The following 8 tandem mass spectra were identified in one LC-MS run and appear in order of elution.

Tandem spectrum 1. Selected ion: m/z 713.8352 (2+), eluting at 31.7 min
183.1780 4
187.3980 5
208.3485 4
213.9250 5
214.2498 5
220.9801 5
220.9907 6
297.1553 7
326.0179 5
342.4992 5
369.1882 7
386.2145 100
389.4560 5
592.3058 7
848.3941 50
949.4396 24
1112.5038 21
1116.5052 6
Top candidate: VSQYTPSYYYR
Probability: 0.90
Runners-up: -
Monoisotopic mass: 1425.6565 Da
Measured neutral mass: 1425.656 Da
Ion assignments: b3-H2O (297.1553) | y6 (848.3941) | y7 (949.4396) | y8 (1112.5038)

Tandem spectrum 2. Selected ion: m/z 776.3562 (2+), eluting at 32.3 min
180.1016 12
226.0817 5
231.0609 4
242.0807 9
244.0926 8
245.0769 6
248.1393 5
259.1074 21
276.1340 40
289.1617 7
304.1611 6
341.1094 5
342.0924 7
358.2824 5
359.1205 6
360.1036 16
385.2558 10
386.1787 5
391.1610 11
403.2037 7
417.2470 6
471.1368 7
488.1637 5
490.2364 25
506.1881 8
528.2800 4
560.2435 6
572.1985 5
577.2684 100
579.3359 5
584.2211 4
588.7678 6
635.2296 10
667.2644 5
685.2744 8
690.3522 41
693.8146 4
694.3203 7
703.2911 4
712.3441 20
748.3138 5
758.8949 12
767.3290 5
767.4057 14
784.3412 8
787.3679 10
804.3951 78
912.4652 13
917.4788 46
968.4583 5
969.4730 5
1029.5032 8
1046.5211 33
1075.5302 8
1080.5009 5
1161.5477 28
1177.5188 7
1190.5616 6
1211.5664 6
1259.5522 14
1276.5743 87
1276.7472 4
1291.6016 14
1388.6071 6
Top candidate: FQDDELNISSNNR
Probability: 0.99
Runners-up: -
Monoisotopic mass: 1550.6961 Da
Measured neutral mass: 1550.698 Da
Ion assignments: internal-DD (231.0609) | internal-QD (244.0926) | internal-DE (245.0769) | a2 (248.1393) | b2-NH3 (259.1074) | b2 (276.1340) | y2 (289.1617) | internal-DDE-H2O (342.0924) | internal-QDD (359.1205) | internal-DDE (360.1036) | y3-NH3 (386.1787) | b3 (391.1610) | y3 (403.2037) | internal-QDDE (488.1637) | y4 (490.2364) | b4 (506.1881) | y5-NH3 (560.2435) | y5 (577.2684) | b5 (635.2296) | y6 (690.3522) | y12-H2O++ (693.8146) | y12-H2O++ isotope (694.3203) | b6 (748.3138) | y7-NH3 (787.3679) | y7 (804.3951) | y8 (917.4788) | y9-NH3 (1029.5032) | y9 (1046.5211) | y10 (1161.5477) | y11-NH3 (1259.5522) | y11 (1276.5743)
Likely also present: IM[Oxidation]TDYGFEGHPLR [z=2] - y3 (385.2558) | y5 (579.3359) | y8 (912.4652) | y9 (1075.5302) | y10 (1190.5616) | y11 (1291.6016)

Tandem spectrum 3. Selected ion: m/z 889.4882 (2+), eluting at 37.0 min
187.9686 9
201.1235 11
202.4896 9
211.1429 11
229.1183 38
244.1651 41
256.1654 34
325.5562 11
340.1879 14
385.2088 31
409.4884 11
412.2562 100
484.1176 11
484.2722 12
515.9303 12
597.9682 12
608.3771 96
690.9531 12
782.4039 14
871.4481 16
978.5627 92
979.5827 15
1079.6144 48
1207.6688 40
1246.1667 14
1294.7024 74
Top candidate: GVVEVSGATPSSVPVPAPK
Probability: 0.99
Runners-up: -
Monoisotopic mass: 1776.9622 Da
Measured neutral mass: 1776.962 Da
Ion assignments: internal-VE-CO (201.1235) | internal-VE (229.1183) | y2 (244.1651) | b3 (256.1654) | b4 (385.2088) | y4 (412.2562) | b5 (484.2722) | y6 (608.3771) | b9-H2O (782.4039) | y10 (978.5627) | y11 (1079.6144) | y13 (1207.6688) | y14 (1294.7024)

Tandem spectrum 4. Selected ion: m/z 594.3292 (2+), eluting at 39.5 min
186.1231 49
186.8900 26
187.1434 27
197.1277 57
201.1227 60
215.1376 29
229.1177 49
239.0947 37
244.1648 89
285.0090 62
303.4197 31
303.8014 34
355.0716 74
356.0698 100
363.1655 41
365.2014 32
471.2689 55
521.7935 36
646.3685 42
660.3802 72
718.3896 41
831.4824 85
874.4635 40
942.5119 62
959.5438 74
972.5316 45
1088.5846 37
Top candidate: VEQLEDILTK
Probability: 0.90
Runners-up: -
Monoisotopic mass: 1186.6445 Da
Measured neutral mass: 1186.644 Da
Ion assignments: a2 (201.1227) | b2 (229.1177) | y8-H2O++ (471.2689) | y6 (718.3896) | y7 (831.4824) | y8-NH3 (942.5119) | y8 (959.5438) | y9 (1088.5846)

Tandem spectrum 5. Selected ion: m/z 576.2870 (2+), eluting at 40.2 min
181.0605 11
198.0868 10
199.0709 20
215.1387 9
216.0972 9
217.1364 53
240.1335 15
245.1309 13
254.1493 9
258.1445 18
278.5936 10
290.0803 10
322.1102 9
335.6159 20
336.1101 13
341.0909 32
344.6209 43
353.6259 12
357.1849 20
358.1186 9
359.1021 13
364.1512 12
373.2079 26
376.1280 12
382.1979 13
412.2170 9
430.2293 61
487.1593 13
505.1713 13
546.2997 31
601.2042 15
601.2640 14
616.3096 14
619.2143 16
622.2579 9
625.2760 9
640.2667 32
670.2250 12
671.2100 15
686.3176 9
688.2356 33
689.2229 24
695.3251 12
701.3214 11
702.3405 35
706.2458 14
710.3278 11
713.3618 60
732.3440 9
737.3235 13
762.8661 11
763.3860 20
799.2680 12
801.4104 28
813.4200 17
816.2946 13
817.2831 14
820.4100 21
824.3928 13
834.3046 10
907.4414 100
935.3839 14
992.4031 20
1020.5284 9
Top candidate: MLSGPGFWTR
Probability: 0.90
Runners-up: -
Monoisotopic mass: 1150.5593 Da
Measured neutral mass: 1150.559 Da
Ion assignments: a2 (217.1364) | b2 (245.1309) | y6++ (382.1979) | y6 (763.3860) | y7 (820.4100) | y8 (907.4414) | y9 (1020.5284)

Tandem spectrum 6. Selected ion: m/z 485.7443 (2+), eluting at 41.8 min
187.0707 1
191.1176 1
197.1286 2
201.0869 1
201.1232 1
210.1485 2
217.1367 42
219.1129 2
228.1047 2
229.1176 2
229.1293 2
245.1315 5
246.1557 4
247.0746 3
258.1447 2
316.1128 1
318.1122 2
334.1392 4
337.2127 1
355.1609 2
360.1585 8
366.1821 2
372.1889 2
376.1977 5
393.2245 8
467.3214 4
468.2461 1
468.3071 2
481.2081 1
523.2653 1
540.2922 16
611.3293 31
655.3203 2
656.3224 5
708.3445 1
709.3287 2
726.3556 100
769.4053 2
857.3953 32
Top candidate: LMDAFFAR
Probability: 0.99
Runners-up: -
Monoisotopic mass: 969.4742 Da
Measured neutral mass: 969.474 Da
Ion assignments: internal-DA (187.0707) | internal-AF-CO (191.1176) | a2 (217.1367) | internal-AF (219.1129) | y2-NH3 (229.1293) | b2 (245.1315) | y2 (246.1557) | internal-MD (247.0746) | internal-MDA (318.1122) | internal-DAF (334.1392) | b3 (360.1585) | internal-AFF (366.1821) | y3-NH3 (376.1977) | y3 (393.2245) | internal-DAFF (481.2081) | y4-NH3 (523.2653) | y4 (540.2922) | y5 (611.3293) | y6-H2O (708.3445) | y6-NH3 (709.3287) | y6 (726.3556) | y7 (857.3953)

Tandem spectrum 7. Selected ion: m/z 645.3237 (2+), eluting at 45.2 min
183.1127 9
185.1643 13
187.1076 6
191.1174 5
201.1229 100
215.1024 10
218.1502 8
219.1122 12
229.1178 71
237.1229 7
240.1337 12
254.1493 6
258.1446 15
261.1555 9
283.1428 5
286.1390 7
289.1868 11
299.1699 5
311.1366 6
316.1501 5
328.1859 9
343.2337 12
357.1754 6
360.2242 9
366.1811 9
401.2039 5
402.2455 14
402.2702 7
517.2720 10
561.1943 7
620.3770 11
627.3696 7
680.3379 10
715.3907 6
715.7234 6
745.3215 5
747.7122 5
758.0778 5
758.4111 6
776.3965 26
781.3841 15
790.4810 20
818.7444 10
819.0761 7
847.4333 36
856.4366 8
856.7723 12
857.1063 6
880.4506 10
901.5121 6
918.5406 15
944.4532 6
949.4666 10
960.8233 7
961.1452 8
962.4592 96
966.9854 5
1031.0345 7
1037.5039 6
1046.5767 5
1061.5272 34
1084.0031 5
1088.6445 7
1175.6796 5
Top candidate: DLVDAMNELAAK
Probability: 0.99
Runners-up: -
Monoisotopic mass: 1288.6333 Da
Measured neutral mass: 1288.633 Da
Ion assignments: internal-VD-CO (187.1076) | a2 (201.1229) | internal-VD (215.1024) | y2 (218.1502) | b2 (229.1178) | internal-VDA (286.1390) | y3 (289.1868) | b3 (328.1859) | internal-NEL (357.1754) | y4 (402.2702) | y7 (776.3965) | y8 (847.4333) | y9-H2O (944.4532) | y9 (962.4592) | y10 (1061.5272)

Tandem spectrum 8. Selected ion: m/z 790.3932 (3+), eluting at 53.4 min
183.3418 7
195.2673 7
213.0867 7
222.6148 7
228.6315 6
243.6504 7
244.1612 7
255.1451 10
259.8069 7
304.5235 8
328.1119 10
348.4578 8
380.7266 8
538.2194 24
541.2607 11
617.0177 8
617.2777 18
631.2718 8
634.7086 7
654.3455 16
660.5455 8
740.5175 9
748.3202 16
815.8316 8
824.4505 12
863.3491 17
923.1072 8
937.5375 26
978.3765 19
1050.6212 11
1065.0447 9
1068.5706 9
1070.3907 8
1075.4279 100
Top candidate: LGIPDSQIILMLPDDMAC[Carbamidomethyl]NPR
Probability: 0.90
Runners-up: -
Monoisotopic mass: 2368.1589 Da
Measured neutral mass: 2368.158 Da
Ion assignments: internal-PD (213.0867) | y2-NH3 (255.1451) | internal-PDD (328.1119) | y9++ (538.2194) | internal-PDSQI (541.2607) | y5 (617.2777) | internal-PDSQII (654.3455) | y6 (748.3202) | b8 (824.4505) | y7 (863.3491) | b9 (937.5375) | y8 (978.3765) | b10 (1050.6212) | y9 (1075.4279)

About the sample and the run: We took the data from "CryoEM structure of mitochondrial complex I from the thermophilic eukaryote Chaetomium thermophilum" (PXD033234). The biological material was derived from Thermochaetoides thermophila. Sample conditions: material: purified mitochondrial complex I. The protease here was trypsin. The instrument in this experiment was Orbitrap Fusion Lumos; ions were fragmented by HCD.